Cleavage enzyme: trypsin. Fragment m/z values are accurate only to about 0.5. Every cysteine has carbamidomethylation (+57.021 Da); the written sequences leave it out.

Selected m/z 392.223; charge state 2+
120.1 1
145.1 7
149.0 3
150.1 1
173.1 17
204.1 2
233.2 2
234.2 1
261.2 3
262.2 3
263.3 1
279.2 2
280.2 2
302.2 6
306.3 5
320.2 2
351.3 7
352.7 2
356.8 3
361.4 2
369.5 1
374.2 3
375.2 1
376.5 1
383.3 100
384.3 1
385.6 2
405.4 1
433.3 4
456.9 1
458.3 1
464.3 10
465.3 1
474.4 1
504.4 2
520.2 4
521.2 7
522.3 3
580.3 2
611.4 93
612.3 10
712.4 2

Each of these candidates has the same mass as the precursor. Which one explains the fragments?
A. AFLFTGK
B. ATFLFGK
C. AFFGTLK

Answer: B
Matched ions (b and y): 4 for A, 11 for B and 3 for C.

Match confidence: high
Annotated peaks:
145.1  a2
173.1  b2
302.2  b3-H2O
306.3  y5²⁺
351.3  y3
356.8  y6²⁺
383.3  p-H2O²⁺
433.3  b4
464.3  y4
465.3  y4 iso1
580.3  b5
611.4  y5
612.3  y5 iso1
712.4  y6